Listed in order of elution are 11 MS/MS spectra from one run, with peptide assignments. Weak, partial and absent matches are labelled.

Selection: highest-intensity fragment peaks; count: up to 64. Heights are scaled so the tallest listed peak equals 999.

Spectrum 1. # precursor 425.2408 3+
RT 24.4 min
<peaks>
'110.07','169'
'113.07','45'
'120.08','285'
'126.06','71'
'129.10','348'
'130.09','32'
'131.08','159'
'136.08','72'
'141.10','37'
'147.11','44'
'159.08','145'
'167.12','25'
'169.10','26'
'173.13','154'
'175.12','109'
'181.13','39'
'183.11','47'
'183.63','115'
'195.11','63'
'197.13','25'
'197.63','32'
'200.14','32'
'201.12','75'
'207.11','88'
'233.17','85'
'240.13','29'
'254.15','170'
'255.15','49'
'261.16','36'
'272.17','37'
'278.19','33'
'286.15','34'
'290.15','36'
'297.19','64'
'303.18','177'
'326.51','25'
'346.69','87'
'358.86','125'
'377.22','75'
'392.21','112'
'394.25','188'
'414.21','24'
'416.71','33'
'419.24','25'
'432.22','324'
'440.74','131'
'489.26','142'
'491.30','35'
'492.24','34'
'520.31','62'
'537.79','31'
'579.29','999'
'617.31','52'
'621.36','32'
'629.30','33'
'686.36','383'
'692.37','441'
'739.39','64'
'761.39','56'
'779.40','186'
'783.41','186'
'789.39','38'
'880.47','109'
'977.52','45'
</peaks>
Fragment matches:
ion	m/z
y(6)	686.36
y(8)-NH3^2+	432.22
F immonium	120.08
b(4)	394.25
y(7)	783.41
y(9)^2+	489.26
y(8)^2+	440.74
y(10)^3+	358.86
y(7)^2+	392.21
y(8)	880.47
y(1)	175.12
b(4)-NH3	377.22
b(3)	297.19
y(2)-NH3	255.15
b(2)-NH3	183.11
y(9)	977.52
y(2)	272.17
b(5)	491.30
y(5)-H2O^2+	286.15
b(4)^2+	197.63
b(2)	200.14
y(10)^2+	537.79
y(3)	419.24
y(9)^3+	326.51
Best match: KAPPPPPT[Dehydrated]SFPR, 55%; else KAPPPPPTS[Dehydrated]FPR, 30%
Positional isomers that this scan does not fully resolve.
Organism: Mus musculus

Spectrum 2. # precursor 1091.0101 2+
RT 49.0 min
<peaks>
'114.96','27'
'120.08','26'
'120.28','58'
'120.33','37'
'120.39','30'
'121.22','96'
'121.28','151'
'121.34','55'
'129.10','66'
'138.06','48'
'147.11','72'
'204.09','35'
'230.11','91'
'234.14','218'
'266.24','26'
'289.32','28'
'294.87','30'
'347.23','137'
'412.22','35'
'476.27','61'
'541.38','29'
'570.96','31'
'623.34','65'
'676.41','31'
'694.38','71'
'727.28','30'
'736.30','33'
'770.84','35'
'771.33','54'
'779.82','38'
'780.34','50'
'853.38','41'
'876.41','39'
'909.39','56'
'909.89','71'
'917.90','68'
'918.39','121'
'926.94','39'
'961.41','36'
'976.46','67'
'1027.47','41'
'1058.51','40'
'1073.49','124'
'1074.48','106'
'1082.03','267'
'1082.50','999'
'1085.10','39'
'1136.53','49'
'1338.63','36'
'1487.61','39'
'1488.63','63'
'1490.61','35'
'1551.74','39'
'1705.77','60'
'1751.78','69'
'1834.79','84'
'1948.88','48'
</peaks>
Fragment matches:
ion	m/z
prec-NH3^2+	1082.50
y(2)	234.14
y(3)	347.23
b(2)	230.11
b(16)	1834.79
y(1)	147.11
y(6)	694.38
y(15)	1751.78
y(17)^2+	976.46
y(1)-H2O	129.10
y(5)	623.34
y(4)	476.27
b(15)	1705.77
y(9)	1136.53
b(10)-H2O	1027.47
y(15)^2+	876.41
b(4)-H2O	412.22
F immonium	120.08
Best match: QTTVSNSQQAYQEAFEISK, carrying a sodium ion in place of a proton (+21.982 Da) at an undetermined site, 90%
Organism: Mus musculus

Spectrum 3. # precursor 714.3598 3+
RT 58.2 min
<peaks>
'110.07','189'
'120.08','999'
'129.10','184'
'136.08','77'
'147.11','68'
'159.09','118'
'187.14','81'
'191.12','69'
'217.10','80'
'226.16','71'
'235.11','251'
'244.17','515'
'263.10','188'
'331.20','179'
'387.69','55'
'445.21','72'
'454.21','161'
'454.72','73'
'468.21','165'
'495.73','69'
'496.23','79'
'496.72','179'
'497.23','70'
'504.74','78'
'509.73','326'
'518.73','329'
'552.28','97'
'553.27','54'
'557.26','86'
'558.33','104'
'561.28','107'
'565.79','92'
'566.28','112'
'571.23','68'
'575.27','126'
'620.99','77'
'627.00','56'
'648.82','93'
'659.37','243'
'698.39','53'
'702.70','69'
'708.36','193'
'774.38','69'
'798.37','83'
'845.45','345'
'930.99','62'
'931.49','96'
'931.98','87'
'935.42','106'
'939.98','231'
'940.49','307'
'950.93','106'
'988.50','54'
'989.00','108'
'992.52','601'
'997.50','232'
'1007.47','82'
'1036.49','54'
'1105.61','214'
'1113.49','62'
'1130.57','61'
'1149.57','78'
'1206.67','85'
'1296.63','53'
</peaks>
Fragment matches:
ion	m/z
F immonium	120.08
y(8)	992.52
y(2)	244.17
y(7)	845.45
b(10)^2+	518.73
b(10)-H2O^2+	509.73
y(17)^2+ 13C	940.49
a(2)	235.11
y(6)	659.37
y(18)^2+	997.50
y(17)^2+	939.98
y(9)	1105.61
prec-H2O^3+	708.36
H immonium	110.07
b(2)	263.10
y(1)-H2O	129.10
y(3)	331.20
b(9)^2+	468.21
b(11)^2+	575.27
W immonium	159.09
b(11)-H2O^2+	566.28
y(18)-H2O^2+ 13C	989.00
b(9)	935.42
y(5)	558.33
y(17)-H2O^2+ 13C	931.49
b(12)^2+	648.82
y(10)	1206.67
b(8)	798.37
y(2)-H2O	226.16
y(1)	147.11
b(6)	571.23
y(17)-H2O^2+	930.99
y(18)-H2O^2+	988.50
b(12)	1296.63
Best match: FN[Deamidated]GGGHINHTIFWTNLSPK, 99%
Organism: Mus musculus
Residues whose order the peaks leave open: G3-H6, I7-N8, N15-L16

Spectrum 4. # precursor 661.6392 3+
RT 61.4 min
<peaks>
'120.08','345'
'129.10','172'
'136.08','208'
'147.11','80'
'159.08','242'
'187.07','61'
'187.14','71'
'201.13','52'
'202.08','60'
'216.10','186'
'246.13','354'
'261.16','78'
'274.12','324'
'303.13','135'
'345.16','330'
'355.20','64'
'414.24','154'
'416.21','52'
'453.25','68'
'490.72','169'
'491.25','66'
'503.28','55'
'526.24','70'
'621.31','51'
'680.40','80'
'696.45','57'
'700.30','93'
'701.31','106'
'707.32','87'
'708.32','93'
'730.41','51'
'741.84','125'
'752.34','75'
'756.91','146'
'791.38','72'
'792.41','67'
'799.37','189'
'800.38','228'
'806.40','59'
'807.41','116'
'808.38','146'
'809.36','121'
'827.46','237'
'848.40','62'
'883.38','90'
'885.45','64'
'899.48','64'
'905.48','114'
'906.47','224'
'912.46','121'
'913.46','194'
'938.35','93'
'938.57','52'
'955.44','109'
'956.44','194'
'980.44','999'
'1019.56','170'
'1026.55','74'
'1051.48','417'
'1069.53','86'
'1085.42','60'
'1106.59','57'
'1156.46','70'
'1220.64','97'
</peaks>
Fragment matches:
ion	m/z
F immonium	120.08
a(2)	159.08
y(7)	827.46
y(1)-H2O	129.10
y(7)^2+	414.24
y(14)^2+	741.84
b(10)	938.35
y(1)	147.11
y(2)	261.16
y(15)^2+	791.38
b(12)	1156.46
y(16)^2+	848.40
b(2)	187.07
b(11)	1085.42
y(4)	503.28
y(6)	730.41
Best match: DATNVGDEGGFAPNILENK plus a sodium ion in place of a proton (+21.982 Da), site not determined, 90%
Organism: Mus musculus

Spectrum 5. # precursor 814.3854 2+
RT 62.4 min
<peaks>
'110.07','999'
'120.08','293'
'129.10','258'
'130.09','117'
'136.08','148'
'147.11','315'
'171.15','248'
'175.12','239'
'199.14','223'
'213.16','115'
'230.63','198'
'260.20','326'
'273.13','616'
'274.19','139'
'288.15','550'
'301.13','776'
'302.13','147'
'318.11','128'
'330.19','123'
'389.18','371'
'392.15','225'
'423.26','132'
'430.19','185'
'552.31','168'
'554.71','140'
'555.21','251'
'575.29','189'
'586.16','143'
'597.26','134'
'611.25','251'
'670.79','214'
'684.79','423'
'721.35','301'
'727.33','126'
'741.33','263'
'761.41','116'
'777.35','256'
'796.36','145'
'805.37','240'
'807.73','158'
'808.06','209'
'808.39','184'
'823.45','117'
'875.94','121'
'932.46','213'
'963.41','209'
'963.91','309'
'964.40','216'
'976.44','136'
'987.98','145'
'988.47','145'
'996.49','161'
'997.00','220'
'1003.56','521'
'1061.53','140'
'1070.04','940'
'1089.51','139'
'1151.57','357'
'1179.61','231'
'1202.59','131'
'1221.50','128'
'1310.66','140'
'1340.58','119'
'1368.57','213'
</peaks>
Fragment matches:
ion	m/z
H immonium	110.07
b(12)^2+	684.79
y(2)	260.20
y(1)	147.11
y(12)^2+	721.35
F immonium	120.08
b(13)^2+	741.33
y(1)-H2O	129.10
y(13)-NH3^2+	777.35
b(11)^2+	611.25
prec-H2O^2+	805.37
y(10)	1179.61
b(12)	1368.57
b(5)	586.16
b(10)^2+	554.71
y(11)	1310.66
b(11)	1221.50
b(3)	318.11
a(12)	1340.58
y(1)-NH3	130.09
Best match: GEMMDLQHGSLFLK plus a sodium ion in place of a proton (+21.982 Da), site not determined, 90%
Organism: Mus musculus

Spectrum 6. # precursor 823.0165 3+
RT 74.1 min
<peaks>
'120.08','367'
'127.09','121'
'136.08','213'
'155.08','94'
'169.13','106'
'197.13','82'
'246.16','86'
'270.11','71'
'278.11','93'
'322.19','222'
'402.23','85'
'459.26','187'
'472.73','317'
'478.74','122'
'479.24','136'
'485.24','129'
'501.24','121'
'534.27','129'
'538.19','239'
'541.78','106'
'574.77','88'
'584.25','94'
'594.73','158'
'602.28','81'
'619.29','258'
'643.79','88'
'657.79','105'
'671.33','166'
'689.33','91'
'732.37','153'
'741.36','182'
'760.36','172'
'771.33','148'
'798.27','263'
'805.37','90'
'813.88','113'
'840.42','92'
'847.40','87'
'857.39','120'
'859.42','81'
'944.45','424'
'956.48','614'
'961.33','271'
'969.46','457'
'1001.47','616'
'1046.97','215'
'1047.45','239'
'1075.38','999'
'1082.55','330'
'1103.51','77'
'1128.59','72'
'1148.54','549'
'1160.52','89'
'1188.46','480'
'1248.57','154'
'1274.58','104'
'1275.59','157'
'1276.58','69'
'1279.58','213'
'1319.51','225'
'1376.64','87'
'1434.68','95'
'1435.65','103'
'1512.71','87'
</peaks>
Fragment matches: nothing assigned
Best match: unassigned

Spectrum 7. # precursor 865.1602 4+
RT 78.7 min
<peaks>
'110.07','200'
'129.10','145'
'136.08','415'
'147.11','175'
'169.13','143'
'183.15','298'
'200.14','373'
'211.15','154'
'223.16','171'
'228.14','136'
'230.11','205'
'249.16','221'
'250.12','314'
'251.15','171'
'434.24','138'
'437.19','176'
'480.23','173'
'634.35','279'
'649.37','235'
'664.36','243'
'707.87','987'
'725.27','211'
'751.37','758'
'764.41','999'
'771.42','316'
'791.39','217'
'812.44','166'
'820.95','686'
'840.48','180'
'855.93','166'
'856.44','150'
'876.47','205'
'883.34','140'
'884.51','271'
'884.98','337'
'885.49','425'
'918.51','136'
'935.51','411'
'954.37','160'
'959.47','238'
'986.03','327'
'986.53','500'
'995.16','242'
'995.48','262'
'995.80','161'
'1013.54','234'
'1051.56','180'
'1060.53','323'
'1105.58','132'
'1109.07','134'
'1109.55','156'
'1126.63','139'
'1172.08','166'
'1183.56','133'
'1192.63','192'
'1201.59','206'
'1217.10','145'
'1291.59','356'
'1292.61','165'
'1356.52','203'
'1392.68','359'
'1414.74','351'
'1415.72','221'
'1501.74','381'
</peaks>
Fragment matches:
ion	m/z
y(14)^2+	764.41
y(13)^2+	707.87
y(15)^2+	820.95
y(18)^2+ 13C	986.53
Y immonium	136.08
y(17)^2+	935.51
int NL-CO	200.14
y(13)	1414.74
y(16)^2+	884.98
y(18)^2+	986.03
y(7)	771.42
y(6)	634.35
y(12)^2+	664.36
y(9)	1013.54
a(2)	249.16
b(6)	725.27
int TQ	230.11
y(16)-NH3^2+	876.47
b(13)	1356.52
H immonium	110.07
y(19)^2+	1051.56
b(3)	437.19
int LH-CO	223.16
int LH	251.15
y(15)-NH3^2+	812.44
b(9)	954.37
y(22)^2+	1217.10
b(8)	883.34
y(10)	1126.63
y(4)	434.24
int NL	228.14
y(20)^2+	1109.07
Best match: IYC[Carbamidomethyl]C[Carbamidomethyl]GAGTAADTDMTTQLISSNLELHSLTTGR, 99%
Organism: Mus musculus
Residues whose order the peaks leave open: I1-C3, C4-A6, G7-T8, D11-T12, S21-N22, E24-L25, S27-L28, T29-R32

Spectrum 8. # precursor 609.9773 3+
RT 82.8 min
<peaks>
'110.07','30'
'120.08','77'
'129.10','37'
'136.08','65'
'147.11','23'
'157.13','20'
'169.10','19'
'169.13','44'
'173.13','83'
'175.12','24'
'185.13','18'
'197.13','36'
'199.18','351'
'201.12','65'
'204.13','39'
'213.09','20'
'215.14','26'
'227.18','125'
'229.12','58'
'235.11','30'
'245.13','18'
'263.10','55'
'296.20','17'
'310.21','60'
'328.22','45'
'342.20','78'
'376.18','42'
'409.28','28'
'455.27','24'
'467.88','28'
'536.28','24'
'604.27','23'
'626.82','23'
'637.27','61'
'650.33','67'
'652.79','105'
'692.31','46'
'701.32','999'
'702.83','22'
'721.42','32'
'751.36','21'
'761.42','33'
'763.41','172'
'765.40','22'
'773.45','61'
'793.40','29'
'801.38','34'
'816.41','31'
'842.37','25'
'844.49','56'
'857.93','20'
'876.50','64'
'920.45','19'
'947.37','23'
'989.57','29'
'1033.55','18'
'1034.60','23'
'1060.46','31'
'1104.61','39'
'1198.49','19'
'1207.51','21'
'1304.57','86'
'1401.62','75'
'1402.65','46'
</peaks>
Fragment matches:
ion	m/z
y(13)^2+	701.32
a(2)	199.18
b(2)	227.18
y(12)^2+	652.79
y(12)	1304.57
int TV-CO	173.13
F immonium	120.08
y(13)	1401.62
Y immonium	136.08
int TV	201.12
b(3)-H2O	310.21
y(13)-H2O^2+	692.31
b(3)	328.22
int VP-CO	169.13
y(4)	376.18
y(2)	204.13
y(1)-H2O	129.10
int VP	197.13
y(15)^2+	801.38
y(10)	1060.46
int AY	235.11
b(4)-H2O	409.28
int IT	215.14
y(1)	147.11
y(9)	947.37
y(11)^2+	604.27
y(11)	1207.51
int LA-CO	157.13
y(16)^2+	857.93
int LA	185.13
int PF	245.13
Best match: IITVPPFLAYGEEGDGK with a sodium ion in place of a proton (+21.982 Da) (unlocalised), 90%
Organism: Mus musculus

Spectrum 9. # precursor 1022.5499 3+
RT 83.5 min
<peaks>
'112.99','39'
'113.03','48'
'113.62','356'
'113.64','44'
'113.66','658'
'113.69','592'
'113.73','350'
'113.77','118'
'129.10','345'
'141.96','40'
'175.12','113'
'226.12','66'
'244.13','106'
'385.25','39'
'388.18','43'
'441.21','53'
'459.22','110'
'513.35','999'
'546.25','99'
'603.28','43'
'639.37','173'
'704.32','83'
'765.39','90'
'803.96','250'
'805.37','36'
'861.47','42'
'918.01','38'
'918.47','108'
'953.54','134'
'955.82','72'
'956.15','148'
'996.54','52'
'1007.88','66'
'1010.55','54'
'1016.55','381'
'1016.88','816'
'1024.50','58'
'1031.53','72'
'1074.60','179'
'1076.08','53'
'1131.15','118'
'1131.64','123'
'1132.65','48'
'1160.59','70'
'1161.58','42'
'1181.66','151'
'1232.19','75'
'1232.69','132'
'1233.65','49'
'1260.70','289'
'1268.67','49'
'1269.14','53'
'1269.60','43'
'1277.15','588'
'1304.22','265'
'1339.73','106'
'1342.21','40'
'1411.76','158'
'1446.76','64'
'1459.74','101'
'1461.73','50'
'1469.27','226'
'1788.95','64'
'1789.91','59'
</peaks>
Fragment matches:
ion	m/z
y(4)	513.35
prec-NH3^3+	1016.88
b(25)^2+	1277.15
prec-H2O^3+	1016.55
y(23)^2+	1260.70
y(24)^2+	1304.22
y(14)^2+	803.96
y(28)^2+	1469.27
y(19)^2+	1074.60
y(11)^2+	639.37
y(27)^2+	1411.76
y(21)^2+	1181.66
y(17)^2+	953.54
y(22)^2+ 13C	1232.69
y(20)^2+	1131.15
y(1)	175.12
b(5)	459.22
b(10)	918.47
y(25)^2+	1339.73
b(2)	244.13
b(15)	1459.74
b(6)	546.25
b(8)	704.32
y(22)^2+	1232.19
b(11)	1031.53
b(12)	1160.59
b(2)-H2O	226.12
b(5)-H2O	441.21
b(4)	388.18
b(7)	603.28
y(15)^2+	861.47
y(3)	385.25
y(16)^2+	918.01
b(9)	805.37
Best match: KDGSASGTTLLEALDCILPPTRPTDKPLR, 99%
Organism: Mus musculus
Residues whose order the peaks leave open: G3-S4, C16-L18, P19-D25, P27-L28

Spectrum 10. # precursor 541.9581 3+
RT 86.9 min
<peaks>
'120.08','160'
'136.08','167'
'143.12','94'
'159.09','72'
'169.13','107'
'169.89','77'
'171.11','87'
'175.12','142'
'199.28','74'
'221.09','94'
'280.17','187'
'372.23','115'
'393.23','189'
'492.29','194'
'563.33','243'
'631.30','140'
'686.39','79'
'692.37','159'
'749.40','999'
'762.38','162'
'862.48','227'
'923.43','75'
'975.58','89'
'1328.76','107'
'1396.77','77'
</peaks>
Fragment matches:
ion	m/z
y(7)	749.40
y(5)	563.33
y(8)	862.48
y(4)	492.29
y(3)	393.23
Y immonium	136.08
b(7)	762.38
F immonium	120.08
y(6)	692.37
y(1)	175.12
b(6)-H2O	631.30
int IG-CO	143.12
b(2)	221.09
y(9)	975.58
int IG	171.11
Best match: YGMPVTLIGEAVFAR, 99%
Organism: Mus musculus
Residues whose order the peaks leave open: Y1-G2, M3-T6, F13-A14

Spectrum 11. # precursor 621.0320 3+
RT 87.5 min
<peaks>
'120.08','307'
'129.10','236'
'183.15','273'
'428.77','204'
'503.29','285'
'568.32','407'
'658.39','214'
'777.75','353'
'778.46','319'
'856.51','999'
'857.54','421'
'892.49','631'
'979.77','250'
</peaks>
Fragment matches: nothing assigned
Best match: no peptide assigned

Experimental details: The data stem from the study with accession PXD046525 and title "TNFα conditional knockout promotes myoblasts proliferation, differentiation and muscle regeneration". Organism: Mus musculus. Sample details: material: primary myoblasts; genotype: floxed control (Tnf flox); time: 2 days differentiation; extract: cytoplasmic protein fraction. For digestion, trypsin was used. For these measurements the instrument was Orbitrap Exploris 480 and fragmentation was done by HCD.